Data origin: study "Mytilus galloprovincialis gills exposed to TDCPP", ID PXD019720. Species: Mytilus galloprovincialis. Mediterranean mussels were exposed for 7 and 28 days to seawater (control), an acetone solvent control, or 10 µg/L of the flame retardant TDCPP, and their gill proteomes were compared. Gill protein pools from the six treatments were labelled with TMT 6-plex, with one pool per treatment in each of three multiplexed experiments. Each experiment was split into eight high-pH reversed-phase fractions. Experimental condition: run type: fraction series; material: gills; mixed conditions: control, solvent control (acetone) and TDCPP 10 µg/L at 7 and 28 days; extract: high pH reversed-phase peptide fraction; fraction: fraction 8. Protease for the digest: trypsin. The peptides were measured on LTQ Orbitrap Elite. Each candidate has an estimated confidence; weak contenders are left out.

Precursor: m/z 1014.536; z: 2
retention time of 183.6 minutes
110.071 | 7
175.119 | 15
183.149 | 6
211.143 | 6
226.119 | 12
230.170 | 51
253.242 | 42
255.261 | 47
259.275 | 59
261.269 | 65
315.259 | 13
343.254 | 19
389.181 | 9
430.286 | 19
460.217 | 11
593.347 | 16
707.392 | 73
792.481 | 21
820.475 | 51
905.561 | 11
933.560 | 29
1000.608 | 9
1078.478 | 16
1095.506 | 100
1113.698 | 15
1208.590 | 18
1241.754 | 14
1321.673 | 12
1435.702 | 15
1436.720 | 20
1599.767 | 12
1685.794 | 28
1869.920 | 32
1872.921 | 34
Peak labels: [(1095.506, "y9"), (707.392, "b4"), (820.475, "b5"), (230.170, "tag ion"), (933.560, "b6"), (792.481, "a5"), (430.286, "b2"), (343.254, "b1"), (1208.590, "y10"), (593.347, "b3"), (1078.478, "y9-NH3"), (175.119, "y1"), (315.259, "a1"), (1321.673, "y11"), (226.119, "internal PQ"), (905.561, "a6"), (460.217, "internal PQYA"), (389.181, "internal PQY"), (183.149, "internal IP-CO"), (211.143, "internal IP")]
Putative peptide: (+229.16)-LSYNLIPQYAC(+57.02)AVMR
Match probability: 0.99
Could also be: n/a
PTMs: a TMT 6/10/11-plex tag on the N-terminus and carbamidomethylation on C11
Chemical formula: C88[13C]4H147N22[15N]O24S2
Monoisotopic mass: 2027.0535 Da
Matched intensity: 56%
From protein: Radial spoke head protein 4A (MGAL_10B056313, A0A8B6FT60)
Species: Mytilus galloprovincialis
Precursor neutral mass: 2027.057 Da